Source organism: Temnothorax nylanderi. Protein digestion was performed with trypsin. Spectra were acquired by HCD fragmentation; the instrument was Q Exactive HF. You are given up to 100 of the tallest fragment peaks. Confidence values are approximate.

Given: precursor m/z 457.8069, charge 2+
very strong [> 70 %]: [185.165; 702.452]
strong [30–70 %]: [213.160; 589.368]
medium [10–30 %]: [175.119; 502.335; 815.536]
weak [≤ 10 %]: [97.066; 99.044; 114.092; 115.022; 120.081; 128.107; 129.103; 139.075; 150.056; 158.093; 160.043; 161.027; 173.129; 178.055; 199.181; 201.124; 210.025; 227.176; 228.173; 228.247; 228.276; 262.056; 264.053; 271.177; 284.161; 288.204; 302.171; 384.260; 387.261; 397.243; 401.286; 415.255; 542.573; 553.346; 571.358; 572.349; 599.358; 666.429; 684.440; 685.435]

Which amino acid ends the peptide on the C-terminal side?
Arginine, written R.

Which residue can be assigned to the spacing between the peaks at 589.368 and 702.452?
Subtraction gives 113.084, which matches the residue mass of leucine or isoleucine (L/I) (113.084).

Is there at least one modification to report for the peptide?
Nope.

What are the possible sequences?
VLLSTILR [0.99]

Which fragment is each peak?
158.093: y1-17
173.129: LS-28 internal
175.119: y1
185.165: a2
199.181: LL-28 internal
201.124: LS internal
213.160: b2
227.176: LL internal
271.177: y2-17
284.161: LST-18 internal
288.204: y2
302.171: LST internal
384.260: y3-17
401.286: y3
415.255: LLST internal
502.335: y4
571.358: y5-18
589.368: y5
684.440: y6-18
702.452: y6
815.536: y7

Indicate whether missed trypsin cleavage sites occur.
None.

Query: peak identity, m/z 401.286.
The identity of the m/z 401.286 peak is y3: the last 3 residues (ILR), charge 1+.

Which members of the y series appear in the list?
y1, y2, y3, y4, y5, y6 and y7.

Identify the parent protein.
Cytochrome P450 4g15-like isoform X1 (LOC112452401, A0A6J1PFR5, Temnothorax curvispinosus), residues 520 to 527 (shared; other genes: 2).